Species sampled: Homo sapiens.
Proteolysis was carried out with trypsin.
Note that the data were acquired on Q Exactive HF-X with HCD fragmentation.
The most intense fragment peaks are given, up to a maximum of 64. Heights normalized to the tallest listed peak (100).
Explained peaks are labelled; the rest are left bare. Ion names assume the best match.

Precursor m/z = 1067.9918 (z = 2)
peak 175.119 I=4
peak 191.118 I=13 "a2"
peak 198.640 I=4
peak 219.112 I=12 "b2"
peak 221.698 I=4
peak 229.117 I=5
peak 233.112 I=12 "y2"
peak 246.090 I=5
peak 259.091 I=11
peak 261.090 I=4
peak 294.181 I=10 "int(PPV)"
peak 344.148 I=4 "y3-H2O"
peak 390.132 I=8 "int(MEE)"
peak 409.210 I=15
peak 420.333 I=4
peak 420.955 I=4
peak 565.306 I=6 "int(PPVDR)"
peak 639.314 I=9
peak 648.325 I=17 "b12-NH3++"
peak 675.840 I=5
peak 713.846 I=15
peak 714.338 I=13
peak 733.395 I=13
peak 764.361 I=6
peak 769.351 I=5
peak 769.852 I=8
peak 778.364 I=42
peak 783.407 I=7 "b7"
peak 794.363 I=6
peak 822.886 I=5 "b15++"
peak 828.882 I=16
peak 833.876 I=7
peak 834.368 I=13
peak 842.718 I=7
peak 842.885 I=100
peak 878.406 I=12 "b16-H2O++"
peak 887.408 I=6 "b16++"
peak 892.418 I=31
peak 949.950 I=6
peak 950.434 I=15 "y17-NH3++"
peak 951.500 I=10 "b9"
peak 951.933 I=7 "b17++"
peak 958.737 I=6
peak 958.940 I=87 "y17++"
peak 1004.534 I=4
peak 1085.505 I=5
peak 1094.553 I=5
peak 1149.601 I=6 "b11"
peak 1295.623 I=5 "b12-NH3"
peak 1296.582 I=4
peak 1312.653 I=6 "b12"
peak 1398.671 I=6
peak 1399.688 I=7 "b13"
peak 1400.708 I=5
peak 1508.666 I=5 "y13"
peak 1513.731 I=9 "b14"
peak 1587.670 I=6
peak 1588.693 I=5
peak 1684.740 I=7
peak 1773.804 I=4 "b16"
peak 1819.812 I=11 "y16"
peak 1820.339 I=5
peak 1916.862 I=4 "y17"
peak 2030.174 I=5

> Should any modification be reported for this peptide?
No, there is none to report.

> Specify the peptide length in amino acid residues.
Residues: 19.

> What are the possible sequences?
FAPPVDRPAPTYSNMEEVD (confident)